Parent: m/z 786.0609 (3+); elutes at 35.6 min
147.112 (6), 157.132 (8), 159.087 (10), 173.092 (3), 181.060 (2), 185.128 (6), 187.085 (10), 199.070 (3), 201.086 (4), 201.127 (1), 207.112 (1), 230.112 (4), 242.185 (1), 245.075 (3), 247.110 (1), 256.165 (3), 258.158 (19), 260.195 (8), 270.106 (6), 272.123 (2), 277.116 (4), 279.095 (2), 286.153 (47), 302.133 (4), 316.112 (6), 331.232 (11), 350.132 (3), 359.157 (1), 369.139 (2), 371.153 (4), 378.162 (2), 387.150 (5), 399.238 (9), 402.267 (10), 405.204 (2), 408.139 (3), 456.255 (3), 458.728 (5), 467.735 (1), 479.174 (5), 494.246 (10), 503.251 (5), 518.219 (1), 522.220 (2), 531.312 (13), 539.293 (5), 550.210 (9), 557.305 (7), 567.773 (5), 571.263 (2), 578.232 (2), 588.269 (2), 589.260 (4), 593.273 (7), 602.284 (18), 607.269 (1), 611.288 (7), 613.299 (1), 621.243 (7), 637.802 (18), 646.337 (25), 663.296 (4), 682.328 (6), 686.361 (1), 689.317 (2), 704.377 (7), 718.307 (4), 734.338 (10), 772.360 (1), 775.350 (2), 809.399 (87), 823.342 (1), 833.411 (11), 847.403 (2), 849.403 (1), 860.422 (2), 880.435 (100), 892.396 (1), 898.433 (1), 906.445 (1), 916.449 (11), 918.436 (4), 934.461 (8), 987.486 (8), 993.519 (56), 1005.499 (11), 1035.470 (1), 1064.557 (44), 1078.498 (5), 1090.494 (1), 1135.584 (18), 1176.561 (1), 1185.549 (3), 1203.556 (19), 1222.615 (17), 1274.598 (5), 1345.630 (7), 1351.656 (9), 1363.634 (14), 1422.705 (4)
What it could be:
* VWLGTFETAESAALAYDEAALK 99%
PTMs: none
Elemental formula: C108H162N24O35
Precursor mass error: -1.1 ppm
Backbone bonds with an ion: 20 of 21
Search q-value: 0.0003
Neutral mass: 2355.161 Da
Order taken from the database: V1-W2
Matched peaks: {"y8": 880.435, "y7": 809.399, "y9": 993.519, "b2": 286.153, "y10": 1064.557, "y6": 646.337, "b11-H2O": 1203.556, "a2": 258.158, "y11": 1135.584, "y12": 1222.615, "b13": 1363.634, "y5": 531.312, "b9": 1005.499, "b7": 833.411, "b8-H2O": 916.449, "y3": 331.232, "y4": 402.267, "y13": 1351.656, "b3": 399.238, "y2": 260.195, "b8": 934.461, "b9-H2O": 987.486, "int(AL-CO)": 157.132, "b13-H2O": 1345.630, "b5": 557.305, "b6": 704.377, "int(AL)": 185.128, "y1": 147.112, "int(DEA)": 316.112, "b12-H2O": 1274.598, "int(DEAA)": 387.150, "int(AYDE)": 479.174, "b5-H2O": 539.293, "int(SAA)": 230.112, "int(AE)": 201.086, "y14": 1422.705, "int(FE)": 277.116, "int(ETA)": 302.133, "int(YDE)": 408.139, "int(TA)": 173.092, "b4": 456.255, "int(AAL)": 256.165, "int(AYD)": 350.132, "int(DE)": 245.075, "int(YD)": 279.095, "y7 2+": 405.204, "int(TFE)": 378.162, "int(EAA)": 272.123, "b6-H2O": 686.361, "y2-H2O": 242.185}

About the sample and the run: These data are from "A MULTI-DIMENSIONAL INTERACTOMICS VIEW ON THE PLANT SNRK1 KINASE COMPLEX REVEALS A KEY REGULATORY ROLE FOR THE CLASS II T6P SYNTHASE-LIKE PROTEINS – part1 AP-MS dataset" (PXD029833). The biological material was derived from Arabidopsis thaliana. The sample was digested using trypsin.